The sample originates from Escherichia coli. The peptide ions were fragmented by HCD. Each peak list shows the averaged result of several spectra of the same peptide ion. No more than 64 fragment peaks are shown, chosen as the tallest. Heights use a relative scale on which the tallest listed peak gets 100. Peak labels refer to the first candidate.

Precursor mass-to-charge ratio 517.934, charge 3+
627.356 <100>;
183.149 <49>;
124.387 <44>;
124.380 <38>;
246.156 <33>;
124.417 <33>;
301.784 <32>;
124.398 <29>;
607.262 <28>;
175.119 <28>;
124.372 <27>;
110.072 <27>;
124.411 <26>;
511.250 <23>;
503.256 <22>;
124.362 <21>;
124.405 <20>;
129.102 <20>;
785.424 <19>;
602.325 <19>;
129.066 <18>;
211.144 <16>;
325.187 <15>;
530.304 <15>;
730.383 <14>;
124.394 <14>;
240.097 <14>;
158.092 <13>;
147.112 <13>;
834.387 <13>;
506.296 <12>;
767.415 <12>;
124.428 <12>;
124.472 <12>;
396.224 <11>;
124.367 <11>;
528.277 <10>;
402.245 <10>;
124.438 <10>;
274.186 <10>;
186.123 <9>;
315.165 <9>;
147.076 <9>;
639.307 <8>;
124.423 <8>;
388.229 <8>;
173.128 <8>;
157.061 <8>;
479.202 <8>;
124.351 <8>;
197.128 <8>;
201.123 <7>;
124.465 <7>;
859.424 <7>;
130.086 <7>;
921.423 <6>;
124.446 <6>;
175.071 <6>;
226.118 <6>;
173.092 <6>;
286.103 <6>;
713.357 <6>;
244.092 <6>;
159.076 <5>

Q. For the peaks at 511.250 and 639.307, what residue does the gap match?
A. Difference 128.057, in line with glutamine (Q) (residue mass 128.059).

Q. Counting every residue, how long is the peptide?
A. Number of residues: 14.

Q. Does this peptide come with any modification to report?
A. No, nothing to report.

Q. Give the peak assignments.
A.
* 158.09 = y1-NH3+
* 175.12 = y1+
* 183.15 = a2+
* 211.14 = b2+
* 274.19 = y2+
* 325.19 = b3+
* 396.22 = b4+
* 402.25 = y3+
* 511.25 = b5+
* 530.30 = y4+
* 627.36 = y5+
* 639.31 = b6+
* 767.42 = y7-H2O+
* 785.42 = y7+

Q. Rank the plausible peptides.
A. PINADQQGTPQQVR
Assignment confidence: secure, 99%
Other contenders: none in contention

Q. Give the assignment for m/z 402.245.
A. The signal at m/z 402.245 is annotated y3+: the last 3 residues (QVR), charge 1+.